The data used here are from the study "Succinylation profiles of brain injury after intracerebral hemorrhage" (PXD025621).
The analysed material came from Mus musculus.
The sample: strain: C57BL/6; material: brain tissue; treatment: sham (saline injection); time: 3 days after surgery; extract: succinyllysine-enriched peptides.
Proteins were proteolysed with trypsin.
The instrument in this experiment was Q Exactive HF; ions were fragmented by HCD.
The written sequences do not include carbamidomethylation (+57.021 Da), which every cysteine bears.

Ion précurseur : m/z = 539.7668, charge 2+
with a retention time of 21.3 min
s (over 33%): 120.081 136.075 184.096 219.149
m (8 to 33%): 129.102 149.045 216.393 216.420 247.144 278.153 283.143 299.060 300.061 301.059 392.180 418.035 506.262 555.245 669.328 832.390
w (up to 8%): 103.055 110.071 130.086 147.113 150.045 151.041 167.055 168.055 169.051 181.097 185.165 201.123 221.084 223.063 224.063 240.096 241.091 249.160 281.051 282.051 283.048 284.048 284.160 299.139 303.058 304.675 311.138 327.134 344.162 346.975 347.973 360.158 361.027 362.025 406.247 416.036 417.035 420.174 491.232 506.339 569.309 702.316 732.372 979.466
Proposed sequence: VFYYK(succ)MK (0.99)
Chemical formula: C53H75N9O13S; Calculated monoisotopic mass: 1077.5205 Da; Precursor mass error: -1.4 ppm; Bond coverage: 6 of 6; Taxon: Mus musculus; Measured neutral mass: 1077.519 Da; Residues whose order the peaks leave open: none
Peaks accounted for:
imm F: 120.081
a2: 219.149
imm Y: 136.075
y3: 506.262
y5: 832.390
b2: 247.144
YYK(succ) internal: 555.245
y4: 669.328
y1-H2O: 129.102
y2: 278.153
YK(succ) internal: 392.180
FY-CO internal: 283.143
y6: 979.466
YY-CO internal: 299.139
y1: 147.113
y1-NH3: 130.086
K(succ)M internal: 360.158
YY internal: 327.134
FY internal: 311.138
FYYK(succ) internal: 702.316